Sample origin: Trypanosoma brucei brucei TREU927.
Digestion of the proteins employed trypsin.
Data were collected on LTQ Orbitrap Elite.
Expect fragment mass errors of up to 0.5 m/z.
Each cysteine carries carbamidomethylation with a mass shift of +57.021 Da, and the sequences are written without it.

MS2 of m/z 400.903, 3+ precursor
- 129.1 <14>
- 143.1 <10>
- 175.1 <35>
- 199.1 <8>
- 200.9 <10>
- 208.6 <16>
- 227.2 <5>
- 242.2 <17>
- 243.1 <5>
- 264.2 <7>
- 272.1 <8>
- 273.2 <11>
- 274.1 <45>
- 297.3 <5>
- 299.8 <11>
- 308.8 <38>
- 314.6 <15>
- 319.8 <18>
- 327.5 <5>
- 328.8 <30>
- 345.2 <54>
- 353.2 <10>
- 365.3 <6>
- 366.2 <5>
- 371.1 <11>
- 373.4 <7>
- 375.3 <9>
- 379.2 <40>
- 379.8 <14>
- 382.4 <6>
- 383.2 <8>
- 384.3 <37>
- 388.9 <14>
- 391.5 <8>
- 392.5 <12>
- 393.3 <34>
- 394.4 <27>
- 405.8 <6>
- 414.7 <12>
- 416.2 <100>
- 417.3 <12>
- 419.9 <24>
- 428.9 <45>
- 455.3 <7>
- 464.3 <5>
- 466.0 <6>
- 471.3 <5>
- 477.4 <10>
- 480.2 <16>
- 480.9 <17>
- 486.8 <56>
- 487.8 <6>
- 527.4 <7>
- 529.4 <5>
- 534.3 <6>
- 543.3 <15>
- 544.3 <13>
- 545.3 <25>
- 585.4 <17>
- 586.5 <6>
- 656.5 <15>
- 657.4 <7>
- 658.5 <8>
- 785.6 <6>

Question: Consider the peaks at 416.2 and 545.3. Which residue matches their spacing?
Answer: Spacing 129.1 -> glutamate (E), residue mass 129.0.

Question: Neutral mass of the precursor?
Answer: Computed: 1199.687 Da. Method: (m/z − 1.00728) × 3.

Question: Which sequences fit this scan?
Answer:
1) LKLTEAEAAVR, probability 0.99

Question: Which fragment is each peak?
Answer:
- 175.1: y1
- 208.6: y4^2
- 242.2: b2
- 264.2: y5-18^2
- 273.2: y5^2
- 274.1: y2
- 299.8: y6-18^2
- 308.8: y6^2
- 319.8: b6-18^2
- 328.8: b6^2
- 345.2: y3
- 373.4: y7^2
- 384.3: b7-18^2
- 393.3: b7^2
- 414.7: y8-18^2
- 416.2: y4
- 417.3: y4 13C
- 419.9: b8-18^2
- 428.9: b8^2
- 455.3: b9-18^2
- 464.3: b9^2
- 471.3: y9-18^2
- 480.2: y9^2
- 545.3: y5
- 585.4: b5
- 586.5: b5 13C
- 656.5: b6
- 657.4: b6 13C

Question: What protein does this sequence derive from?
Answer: Uncharacterized protein (Tb10.6k15.1050, Q38A40), residues 182 to 192.